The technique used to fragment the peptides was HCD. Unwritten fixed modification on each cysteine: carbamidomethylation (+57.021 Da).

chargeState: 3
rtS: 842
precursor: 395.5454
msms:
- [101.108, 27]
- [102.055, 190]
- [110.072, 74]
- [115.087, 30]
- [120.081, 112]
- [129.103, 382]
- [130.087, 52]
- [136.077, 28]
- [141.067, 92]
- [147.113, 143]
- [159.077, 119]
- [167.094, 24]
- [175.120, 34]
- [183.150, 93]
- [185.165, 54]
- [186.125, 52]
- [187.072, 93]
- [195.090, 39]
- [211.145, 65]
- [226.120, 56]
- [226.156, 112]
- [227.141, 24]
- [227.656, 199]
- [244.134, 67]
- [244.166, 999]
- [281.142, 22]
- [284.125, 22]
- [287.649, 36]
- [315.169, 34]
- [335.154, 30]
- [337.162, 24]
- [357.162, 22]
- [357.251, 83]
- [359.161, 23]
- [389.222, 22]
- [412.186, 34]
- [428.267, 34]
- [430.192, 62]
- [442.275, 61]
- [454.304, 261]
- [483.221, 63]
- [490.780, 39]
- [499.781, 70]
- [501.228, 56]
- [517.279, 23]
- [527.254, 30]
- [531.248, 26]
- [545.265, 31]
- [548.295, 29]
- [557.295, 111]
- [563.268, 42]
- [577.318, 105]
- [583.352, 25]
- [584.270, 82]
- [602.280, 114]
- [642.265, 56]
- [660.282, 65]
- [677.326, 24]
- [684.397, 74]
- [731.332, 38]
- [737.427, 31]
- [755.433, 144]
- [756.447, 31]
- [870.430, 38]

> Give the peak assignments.
| m/z | ion |
|---|---|
| 147.113 | y1 |
| 244.166 | y2 |
| 357.251 | y3 |
| 454.304 | y4 |
| 227.656 | y4++ |
| 583.352 | y5 |
| 684.397 | y6 |
| 755.433 | y7 |
| 499.781 | y9++ |
| 557.295 | y10++ |
| 187.072 | b2 |
| 430.192 | b4 |
| 501.228 | b5 |
| 602.280 | b6 |
| 129.103 | y1-H2O |
| 130.087 | y1-NH3 |
| 226.156 | y2-H2O |
| 227.141 | y2-NH3 |
| 737.427 | y7-H2O |
| 490.780 | y9-H2O++ |
| 548.295 | y10-H2O++ |
| 412.186 | b4-H2O |
| 483.221 | b5-H2O |
| 584.270 | b6-H2O |
| 357.162 | b7-H2O++ |
| 159.077 | a2 |
| 183.150 | int. PL-CO |
| 211.145 | int. PL |
| 315.169 | int. DKA |
| 101.108 | immonium K |
| 102.055 | immonium E |

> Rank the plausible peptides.
ADDKATEPLPK
Confidence in the match: firm

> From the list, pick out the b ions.
b2, b4, b5 and b6.

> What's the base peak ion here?
The ion y2 gives the peak at m/z 244.166; it corresponds to the last 2 residues (PK), charge 1+.